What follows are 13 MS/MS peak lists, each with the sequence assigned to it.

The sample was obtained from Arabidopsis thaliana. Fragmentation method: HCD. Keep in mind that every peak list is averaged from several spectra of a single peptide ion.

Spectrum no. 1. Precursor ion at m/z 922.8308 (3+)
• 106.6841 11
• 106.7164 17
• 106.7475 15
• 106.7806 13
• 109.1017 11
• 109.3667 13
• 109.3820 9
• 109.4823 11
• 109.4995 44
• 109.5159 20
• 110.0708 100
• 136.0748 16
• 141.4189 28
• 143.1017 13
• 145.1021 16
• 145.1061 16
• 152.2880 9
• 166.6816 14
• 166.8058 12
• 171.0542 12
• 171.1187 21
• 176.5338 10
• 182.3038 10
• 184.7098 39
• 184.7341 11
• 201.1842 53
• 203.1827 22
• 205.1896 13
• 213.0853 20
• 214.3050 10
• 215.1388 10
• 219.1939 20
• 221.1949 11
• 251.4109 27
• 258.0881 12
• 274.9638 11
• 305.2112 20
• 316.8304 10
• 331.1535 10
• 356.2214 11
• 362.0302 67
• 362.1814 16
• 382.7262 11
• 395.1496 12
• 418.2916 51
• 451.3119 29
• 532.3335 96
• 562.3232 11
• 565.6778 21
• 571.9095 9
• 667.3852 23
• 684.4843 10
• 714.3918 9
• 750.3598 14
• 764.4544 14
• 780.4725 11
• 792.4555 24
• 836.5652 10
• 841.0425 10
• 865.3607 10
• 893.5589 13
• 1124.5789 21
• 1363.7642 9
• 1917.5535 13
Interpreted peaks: 451.3119 = y1 +K[iTRAQ8plex], 667.3852 = y3 +SE, 780.4725 = y4 +L, 893.5589 = y5 +I, 418.2916 = b1 +[iTRAQ8plex]-I, 532.3335 = b2 +N, 792.4555 = b4 +PY, 1124.5789 = b7 +MSN, 764.4544 = a4, 395.1496 = internal PC[Carbamidomethyl]H, 750.3598 = internal PC[Carbamidomethyl]HIEL, 110.0708 = imm H, 136.0748 = imm Y, 305.2112 = intact tag
Leading candidate: [iTRAQ8plex]-INPYMSNPC[Carbamidomethyl]HIELILSEK[iTRAQ8plex]
Confidence in the match: probable
Formula: C109[13C]14H200N30[15N]2O35S2; Share of listed intensity explained: 35%; Residues the ladder does not order: P3-Y4, M5-N7, P8-L13, S16-E17

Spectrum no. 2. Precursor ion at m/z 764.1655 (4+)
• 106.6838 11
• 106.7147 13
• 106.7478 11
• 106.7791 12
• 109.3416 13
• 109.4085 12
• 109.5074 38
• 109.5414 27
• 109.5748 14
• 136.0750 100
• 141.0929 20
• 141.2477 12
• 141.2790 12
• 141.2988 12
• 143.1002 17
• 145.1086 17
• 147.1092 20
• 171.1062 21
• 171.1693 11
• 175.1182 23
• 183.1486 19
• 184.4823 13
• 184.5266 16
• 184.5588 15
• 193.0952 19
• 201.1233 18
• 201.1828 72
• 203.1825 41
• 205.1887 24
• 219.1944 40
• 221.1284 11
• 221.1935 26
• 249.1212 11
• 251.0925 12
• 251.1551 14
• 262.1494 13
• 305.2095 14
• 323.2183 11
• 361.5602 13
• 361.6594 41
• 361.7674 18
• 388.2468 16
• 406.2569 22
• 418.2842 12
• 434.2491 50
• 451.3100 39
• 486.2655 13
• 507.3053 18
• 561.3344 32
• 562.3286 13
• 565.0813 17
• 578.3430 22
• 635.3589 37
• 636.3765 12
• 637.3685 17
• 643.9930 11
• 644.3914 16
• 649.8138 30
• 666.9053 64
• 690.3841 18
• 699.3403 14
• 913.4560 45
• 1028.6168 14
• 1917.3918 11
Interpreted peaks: 175.1182 = y1 +R, 262.1494 = y2 +S, 561.3344 = y5 +SIV, 690.3841 = y6 +E, 666.9053 = y9^2 +PIK[iTRAQ8plex], 406.2569 = b1 +[iTRAQ8plex]-T, 507.3053 = b2 +T, 578.3430 = b3 +A, 635.3589 = b4 +G, 913.4560 = b6 +YD, 136.0750 = imm Y, 305.2095 = intact tag, 562.3286 = y5 iso1
Leading candidate: [iTRAQ8plex]-TTAGYDLNAFTFDPIK[iTRAQ8plex]ESIVSR
Confidence in the match: probable
Formula: C124[13C]14H217N33[15N]2O42; Share of listed intensity explained: 30%; Protein match: Thiamine thiazole synthase, chloroplastic (THI1, Q38814); Protein's organism: Arabidopsis thaliana; Residues the ladder does not order: Y5-D6, L7-D13, P14-K16, S18-V20

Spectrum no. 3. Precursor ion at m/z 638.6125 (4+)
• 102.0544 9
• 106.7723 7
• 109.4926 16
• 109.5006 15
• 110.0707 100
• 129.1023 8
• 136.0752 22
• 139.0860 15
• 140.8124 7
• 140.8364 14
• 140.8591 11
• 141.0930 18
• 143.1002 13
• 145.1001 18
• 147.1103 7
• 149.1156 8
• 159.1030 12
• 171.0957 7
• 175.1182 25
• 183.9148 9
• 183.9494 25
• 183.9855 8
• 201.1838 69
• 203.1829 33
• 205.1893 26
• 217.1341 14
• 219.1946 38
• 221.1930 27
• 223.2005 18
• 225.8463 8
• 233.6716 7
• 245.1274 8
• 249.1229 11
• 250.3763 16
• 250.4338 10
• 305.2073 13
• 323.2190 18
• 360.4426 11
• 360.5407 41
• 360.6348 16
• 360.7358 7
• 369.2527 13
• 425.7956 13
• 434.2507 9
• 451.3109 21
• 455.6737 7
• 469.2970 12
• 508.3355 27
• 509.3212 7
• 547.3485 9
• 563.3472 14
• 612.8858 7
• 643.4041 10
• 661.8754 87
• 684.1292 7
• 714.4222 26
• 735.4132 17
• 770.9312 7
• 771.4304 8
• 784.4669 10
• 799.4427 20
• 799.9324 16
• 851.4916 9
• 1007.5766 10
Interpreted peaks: 451.3109 = y1 +K[iTRAQ8plex], 508.3355 = y2 +G, 784.4669 = y4 +FE, 369.2527 = b1^2 +[iTRAQ8plex]-K[iTRAQ8plex], 425.7956 = b2^2 +L, 547.3485 = b4^2 +EN, 661.8754 = b6^2 +ND, 735.4132 = b7^2 +F, 770.9312 = b8^2 +A, 799.4427 = b9^2 +G, 102.0544 = imm E, 305.2073 = intact tag, 771.4304 = b8^2 iso1, 799.9324 = b9^2 iso1
Leading candidate: [iTRAQ8plex]-K[iTRAQ8plex]LENNDFAGAVFEGK[iTRAQ8plex]
Confidence in the match: secure
Formula: C94[13C]21H183N28[15N]3O33; Share of listed intensity explained: 24%; Protein match: Large ribosomal subunit protein uL10c (RPL10, Q9FY50); Protein's organism: Arabidopsis thaliana; Residues the ladder does not order: E3-N4, N5-D6, A10-V11, F12-E13

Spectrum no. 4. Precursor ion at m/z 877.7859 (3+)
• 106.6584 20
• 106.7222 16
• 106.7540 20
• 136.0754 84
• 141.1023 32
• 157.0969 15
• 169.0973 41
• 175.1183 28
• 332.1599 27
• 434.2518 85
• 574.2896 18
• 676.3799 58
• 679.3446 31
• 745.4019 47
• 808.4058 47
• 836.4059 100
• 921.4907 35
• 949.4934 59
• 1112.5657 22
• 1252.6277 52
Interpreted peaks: 175.1183 = y1 +R, 679.3446 = y5, 808.4058 = y6 +E, 921.4907 = y7 +L, 1252.6277 = y10 +PSF, 434.2518 = b1 +[iTRAQ8plex]-E, 676.3799 = b3 +IE, 836.4059 = b4 +C[Carbamidomethyl], 949.4934 = b5 +L, 1112.5657 = b6 +Y, 141.1023 = internal PA-CO, 169.0973 = internal PA, 332.1599 = internal YPA, 574.2896 = internal PSFLE, 136.0754 = imm Y
Leading candidate: [iTRAQ8plex]-EIEC[Carbamidomethyl]LYPAVPSFLEYVQNR
Confidence in the match: secure
Formula: C113[13C]7H183N28[15N]O35S; Share of listed intensity explained: 86%; Protein match: Ubiquitin C-terminal hydrolase 12 (UBP12, Q9FPT1); Protein's organism: Arabidopsis thaliana; Residues the ladder does not order: I2-E3, P7-V9, P10-F12, Y15-N18

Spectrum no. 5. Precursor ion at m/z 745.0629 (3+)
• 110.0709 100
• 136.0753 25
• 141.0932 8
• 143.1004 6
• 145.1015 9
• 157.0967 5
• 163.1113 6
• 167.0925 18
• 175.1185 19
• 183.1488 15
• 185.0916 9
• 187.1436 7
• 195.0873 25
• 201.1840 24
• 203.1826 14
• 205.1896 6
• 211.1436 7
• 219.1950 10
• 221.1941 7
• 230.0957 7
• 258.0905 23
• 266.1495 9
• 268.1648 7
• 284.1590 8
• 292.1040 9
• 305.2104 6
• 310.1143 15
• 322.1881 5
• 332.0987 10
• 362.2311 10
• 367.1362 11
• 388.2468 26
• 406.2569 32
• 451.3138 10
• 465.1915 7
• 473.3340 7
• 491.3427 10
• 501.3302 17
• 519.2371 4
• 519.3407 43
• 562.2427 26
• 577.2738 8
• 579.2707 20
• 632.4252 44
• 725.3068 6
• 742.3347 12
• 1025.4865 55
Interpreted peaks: 175.1185 = y1 +R, 322.1881 = y2 +F, 579.2707 = y4 +PC[Carbamidomethyl], 742.3347 = y5 +Y, 1025.4865 = y8 +PSV, 406.2569 = b1 +[iTRAQ8plex]-T, 519.3407 = b2 +I, 632.4252 = b3 +L, 465.1915 = y3-NH3, 562.2427 = y4-NH3, 725.3068 = y5-NH3, 501.3302 = b2-H2O, 491.3427 = a2, 157.0967 = internal PS-CO, 167.0925 = internal GH-CO, 183.1488 = internal LP-CO, 185.0916 = internal PS, 195.0873 = internal GH, 211.1436 = internal LP, 230.0957 = internal PC[Carbamidomethyl]-CO, 258.0905 = internal PC[Carbamidomethyl], 266.1495 = internal PSV-H2O, 268.1648 = internal PLG, 284.1590 = internal PSV, 310.1143 = internal HGD, 367.1362 = internal GHGD, 577.2738 = internal PLGHGD, 110.0709 = imm H, 136.0753 = imm Y, 305.2104 = intact tag
Leading candidate: [iTRAQ8plex]-TILPLGHGDPSVYPC[Carbamidomethyl]FR
Confidence in the match: secure
Formula: C95[13C]7H157N26[15N]O27S; Share of listed intensity explained: 77%; Protein match: S-alkyl-thiohydroximate lyase SUR1 (SUR1, Q9SIV0); Protein's organism: Arabidopsis thaliana; Residues the ladder does not order: P4-D9, P10-V12, P14-C15

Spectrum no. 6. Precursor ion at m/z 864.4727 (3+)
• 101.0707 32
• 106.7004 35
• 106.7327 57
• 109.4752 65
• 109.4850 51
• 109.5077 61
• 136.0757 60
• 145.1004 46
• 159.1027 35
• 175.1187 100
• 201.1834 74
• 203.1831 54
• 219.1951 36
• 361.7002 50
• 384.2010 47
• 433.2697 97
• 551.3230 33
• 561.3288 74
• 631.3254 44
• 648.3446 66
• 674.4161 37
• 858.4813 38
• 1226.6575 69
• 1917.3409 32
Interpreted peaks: 175.1187 = y1 +R, 648.3446 = y5, 858.4813 = y7 +PI, 1226.6575 = y11, 433.2697 = b1 +[iTRAQ8plex]-Q, 561.3288 = b2 +Q, 674.4161 = b3 +L, 101.0707 = imm Q, 136.0757 = imm Y
Leading candidate: [iTRAQ8plex]-QQLYQPFRPPSSPIPTQFR
Confidence in the match: probable
Formula: C113[13C]7H183N32[15N]O31; Share of listed intensity explained: 44%; Protein match: Rubisco accumulation factor 1.2, chloroplastic (RAF1.2, Q9SR19); Protein's organism: Arabidopsis thaliana; Residues the ladder does not order: Y4-R8, P9-S12, P13-I14, P15-F18

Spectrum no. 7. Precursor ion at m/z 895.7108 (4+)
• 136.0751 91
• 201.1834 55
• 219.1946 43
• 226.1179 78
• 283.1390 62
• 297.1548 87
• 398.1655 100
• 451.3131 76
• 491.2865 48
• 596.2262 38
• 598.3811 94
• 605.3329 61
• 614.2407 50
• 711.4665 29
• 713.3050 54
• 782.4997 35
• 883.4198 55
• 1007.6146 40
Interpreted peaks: 451.3131 = y1 +K[iTRAQ8plex], 598.3811 = y2 +F, 711.4665 = y3 +I, 782.4997 = y4 +A, 1007.6146 = y6 +PQ, 491.2865 = b1 +[iTRAQ8plex]-W, 605.3329 = b2 +N, 883.4198 = b4 +YD, 226.1179 = internal PQ, 283.1390 = internal PGQ, 297.1548 = internal QAP, 398.1655 = internal PGQD, 614.2407 = internal PGQDSE, 136.0751 = imm Y
Leading candidate: [iTRAQ8plex]-WNYDGSSTGQAPGQDSEVILYPQAIFK[iTRAQ8plex]
Confidence in the match: probable
Formula: C148[13C]14H243N39[15N]2O50; Share of listed intensity explained: 83%; Protein match: Glutamine synthetase cytosolic isozyme 1-2 (GLN1-2, Q8LCE1); Protein's organism: Arabidopsis thaliana; Residues the ladder does not order: Y3-D4, G5-Y21, P22-Q23

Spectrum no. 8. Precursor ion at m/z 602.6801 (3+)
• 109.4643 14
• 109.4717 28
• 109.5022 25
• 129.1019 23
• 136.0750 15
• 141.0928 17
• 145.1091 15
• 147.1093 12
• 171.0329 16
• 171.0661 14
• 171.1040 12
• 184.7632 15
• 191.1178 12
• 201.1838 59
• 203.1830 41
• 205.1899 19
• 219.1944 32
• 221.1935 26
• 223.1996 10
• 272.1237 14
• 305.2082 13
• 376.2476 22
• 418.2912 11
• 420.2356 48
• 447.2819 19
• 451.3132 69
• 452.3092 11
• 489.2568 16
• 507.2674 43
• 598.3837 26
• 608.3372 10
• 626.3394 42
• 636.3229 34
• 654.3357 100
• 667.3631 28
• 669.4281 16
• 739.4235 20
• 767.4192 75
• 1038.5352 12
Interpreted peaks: 451.3132 = y1 +K[iTRAQ8plex], 598.3837 = y2 +F, 420.2356 = b1 +[iTRAQ8plex]-D, 507.2674 = b2 +S, 654.3357 = b3 +F, 767.4192 = b4 +L, 1038.5352 = b7 +VDG, 489.2568 = b2-H2O, 636.3229 = b3-H2O, 626.3394 = a3, 739.4235 = a4, 272.1237 = internal VDG, 305.2082 = intact tag, 452.3092 = y1 iso1
Leading candidate: [iTRAQ8plex]-DSFLVDGVAFK[iTRAQ8plex]
Confidence in the match: secure
Formula: C70[13C]14H132N18[15N]2O23; Share of listed intensity explained: 51%; Protein match: T-complex protein 1 subunit eta (CCT7, Q9SF16); Protein's organism: Arabidopsis thaliana; Residues the ladder does not order: V5-G7, V8-A9

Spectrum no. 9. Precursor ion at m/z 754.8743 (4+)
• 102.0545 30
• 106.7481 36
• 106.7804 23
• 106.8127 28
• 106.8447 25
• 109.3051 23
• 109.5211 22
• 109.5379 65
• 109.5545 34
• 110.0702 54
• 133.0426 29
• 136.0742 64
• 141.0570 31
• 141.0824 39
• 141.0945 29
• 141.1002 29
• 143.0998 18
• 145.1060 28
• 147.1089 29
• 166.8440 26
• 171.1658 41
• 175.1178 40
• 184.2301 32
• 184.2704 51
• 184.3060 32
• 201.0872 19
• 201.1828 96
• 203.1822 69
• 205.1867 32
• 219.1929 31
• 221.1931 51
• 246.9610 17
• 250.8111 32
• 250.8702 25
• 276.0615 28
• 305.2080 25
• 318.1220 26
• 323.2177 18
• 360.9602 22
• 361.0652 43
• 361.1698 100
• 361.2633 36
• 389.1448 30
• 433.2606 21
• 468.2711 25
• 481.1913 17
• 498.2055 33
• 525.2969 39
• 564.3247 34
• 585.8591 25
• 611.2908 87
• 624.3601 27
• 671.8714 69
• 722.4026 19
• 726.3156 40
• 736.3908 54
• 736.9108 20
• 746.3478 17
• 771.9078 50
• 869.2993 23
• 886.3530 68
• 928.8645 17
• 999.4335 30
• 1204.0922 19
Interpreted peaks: 175.1178 = y1 +R, 498.2055 = y3 +YC[Carbamidomethyl], 611.2908 = y4 +I, 726.3156 = y5 +D, 886.3530 = y6 +C[Carbamidomethyl], 999.4335 = y7 +I, 468.2711 = b1 +[iTRAQ8plex]-Y, 525.2969 = b2 +G, 624.3601 = b3 +V, 585.8591 = b5^2 +NK[iTRAQ8plex], 671.8714 = b7^2 +GD, 736.3908 = b8^2 +E, 771.9078 = b9^2 +A, 318.1220 = y2-NH3, 481.1913 = y3-NH3, 869.2993 = y6-NH3, 389.1448 = internal IC[Carbamidomethyl]D, 102.0545 = imm E, 133.0426 = imm C(cam), 136.0742 = imm Y, 305.2080 = intact tag
Leading candidate: [iTRAQ8plex]-YGVNK[iTRAQ8plex]GDEAFQAEIC[Carbamidomethyl]DIYC[Carbamidomethyl]R
Confidence in the match: secure
Formula: C117[13C]14H202N34[15N]2O41S2; Share of listed intensity explained: 36%; Protein match: Protein TIC110, chloroplastic (TIC110, Q8LPR9); Protein's organism: Arabidopsis thaliana; Residues the ladder does not order: N4-K5, G6-D7, F10-E13, Y18-C19

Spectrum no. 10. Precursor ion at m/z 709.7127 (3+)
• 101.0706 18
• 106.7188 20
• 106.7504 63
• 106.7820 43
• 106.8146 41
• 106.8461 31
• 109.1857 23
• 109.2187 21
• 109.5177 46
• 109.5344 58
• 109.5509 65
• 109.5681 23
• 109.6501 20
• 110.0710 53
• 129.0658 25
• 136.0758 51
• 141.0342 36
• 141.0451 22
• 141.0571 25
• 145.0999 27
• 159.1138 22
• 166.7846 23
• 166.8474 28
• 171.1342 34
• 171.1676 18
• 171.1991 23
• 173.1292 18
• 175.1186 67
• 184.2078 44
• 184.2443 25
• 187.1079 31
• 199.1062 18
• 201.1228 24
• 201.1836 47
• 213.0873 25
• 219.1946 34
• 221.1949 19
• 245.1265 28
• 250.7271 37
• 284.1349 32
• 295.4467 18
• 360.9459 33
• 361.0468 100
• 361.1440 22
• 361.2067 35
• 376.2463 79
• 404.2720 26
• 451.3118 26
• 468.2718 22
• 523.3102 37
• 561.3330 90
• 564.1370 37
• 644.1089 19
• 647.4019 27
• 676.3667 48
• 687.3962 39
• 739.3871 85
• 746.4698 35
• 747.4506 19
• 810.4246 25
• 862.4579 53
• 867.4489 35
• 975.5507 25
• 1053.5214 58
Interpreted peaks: 175.1186 = y1 +R, 561.3330 = y5, 676.3667 = y6 +D, 862.4579 = y8 +SV, 975.5507 = y9 +L, 376.2463 = b1 +[iTRAQ8plex]-A, 523.3102 = b2 +F, 739.3871 = b4 +TD, 810.4246 = b5 +A, 867.4489 = b6 +G, 1053.5214 = b8 +AD, 245.1265 = y2-NH3
Leading candidate: [iTRAQ8plex]-AFTDAGADVLSVDSLVSR
Confidence in the match: secure
Formula: C85[13C]7H151N24[15N]O32; Share of listed intensity explained: 27%; Residues the ladder does not order: T3-D4, A7-D8, S11-V12, S14-S17

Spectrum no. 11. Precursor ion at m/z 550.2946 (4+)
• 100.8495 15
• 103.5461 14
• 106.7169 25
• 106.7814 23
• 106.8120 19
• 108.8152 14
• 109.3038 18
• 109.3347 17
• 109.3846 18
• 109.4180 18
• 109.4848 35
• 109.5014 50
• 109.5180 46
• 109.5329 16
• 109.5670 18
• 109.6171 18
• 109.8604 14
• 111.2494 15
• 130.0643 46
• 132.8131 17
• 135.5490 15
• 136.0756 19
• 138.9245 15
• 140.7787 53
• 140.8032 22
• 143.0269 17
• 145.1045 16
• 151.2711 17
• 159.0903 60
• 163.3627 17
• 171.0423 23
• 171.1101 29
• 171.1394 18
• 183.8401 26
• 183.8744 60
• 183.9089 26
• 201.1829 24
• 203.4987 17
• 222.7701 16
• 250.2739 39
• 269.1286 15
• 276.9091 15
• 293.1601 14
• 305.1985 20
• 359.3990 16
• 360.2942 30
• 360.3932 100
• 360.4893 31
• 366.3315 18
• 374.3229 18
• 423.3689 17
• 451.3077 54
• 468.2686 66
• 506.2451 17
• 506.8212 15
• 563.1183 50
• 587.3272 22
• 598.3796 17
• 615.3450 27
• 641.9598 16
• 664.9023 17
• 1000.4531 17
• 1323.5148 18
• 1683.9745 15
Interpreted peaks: 451.3077 = y1 +K[iTRAQ8plex], 598.3796 = y2 +F, 468.2686 = b1 +[iTRAQ8plex]-Y, 615.3450 = b2 +F, 587.3272 = a2, 136.0756 = imm Y, 159.0903 = imm W
Leading candidate: [iTRAQ8plex]-YFWTMVNQPEFK[iTRAQ8plex]
Confidence in the match: probable
Formula: C91[13C]14H152N22[15N]2O25S; Share of listed intensity explained: 16%; Protein match: Probable elongation factor 1-gamma 2 (At1g57720, Q9FVT2); Protein's organism: Arabidopsis thaliana; Residues the ladder does not order: W3-E10

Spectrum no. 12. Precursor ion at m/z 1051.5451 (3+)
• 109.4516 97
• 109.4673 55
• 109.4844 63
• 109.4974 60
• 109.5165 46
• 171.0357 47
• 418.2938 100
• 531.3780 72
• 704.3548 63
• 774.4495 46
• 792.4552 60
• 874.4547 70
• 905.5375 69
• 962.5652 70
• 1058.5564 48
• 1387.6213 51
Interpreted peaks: 704.3548 = y7, 874.4547 = y9 +AV, 1058.5564 = y11 +AL, 418.2938 = b1 +[iTRAQ8plex]-L, 531.3780 = b2 +I, 792.4552 = b4 +C[Carbamidomethyl]T, 905.5375 = b5 +I, 962.5652 = b6 +G, 774.4495 = b4-H2O
Leading candidate: [iTRAQ8plex]-LIC[Carbamidomethyl]TIGPATC[Carbamidomethyl]GFEQLEALAVGGMNVAR
Confidence in the match: probable
Formula: C129[13C]7H226N37[15N]O41S3; Share of listed intensity explained: 59%; Protein match: Plastidial pyruvate kinase 1, chloroplastic (PKP1, Q9LIK0); Protein's organism: Arabidopsis thaliana; Residues the ladder does not order: C3-T4, P7-E16, A17-L18, A19-V20, G21-R27

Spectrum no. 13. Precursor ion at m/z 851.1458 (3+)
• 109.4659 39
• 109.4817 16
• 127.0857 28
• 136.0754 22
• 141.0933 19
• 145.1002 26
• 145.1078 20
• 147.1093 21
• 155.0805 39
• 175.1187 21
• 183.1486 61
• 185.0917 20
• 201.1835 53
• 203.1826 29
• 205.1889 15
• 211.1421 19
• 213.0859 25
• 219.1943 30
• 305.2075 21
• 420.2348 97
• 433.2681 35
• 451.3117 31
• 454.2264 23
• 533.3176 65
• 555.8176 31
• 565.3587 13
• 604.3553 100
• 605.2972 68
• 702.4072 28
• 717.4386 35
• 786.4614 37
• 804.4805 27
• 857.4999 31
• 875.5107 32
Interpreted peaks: 451.3117 = y1 +K[iTRAQ8plex], 565.3587 = y2 +N, 420.2348 = b1 +[iTRAQ8plex]-D, 533.3176 = b2 +I, 604.3553 = b3 +A, 717.4386 = b4 +I, 804.4805 = b5 +S, 875.5107 = b6 +A, 786.4614 = b5-H2O, 857.4999 = b6-H2O, 127.0857 = internal GP-CO, 155.0805 = internal GP, 183.1486 = internal PI-CO, 185.0917 = internal PD-CO, 211.1421 = internal PI, 213.0859 = internal PD, 454.2264 = internal PIQD, 136.0754 = imm Y, 305.2075 = intact tag
Leading candidate: [iTRAQ8plex]-DIAISAIGPIQDLPDYNK[iTRAQ8plex]
Confidence in the match: probable
Formula: C101[13C]14H187N27[15N]2O35; Share of listed intensity explained: 62%; Protein match: Probable mitochondrial-processing peptidase subunit beta, mitochondrial (MPPbeta, Q42290); Protein's organism: Arabidopsis thaliana; Residues the ladder does not order: I7-Y16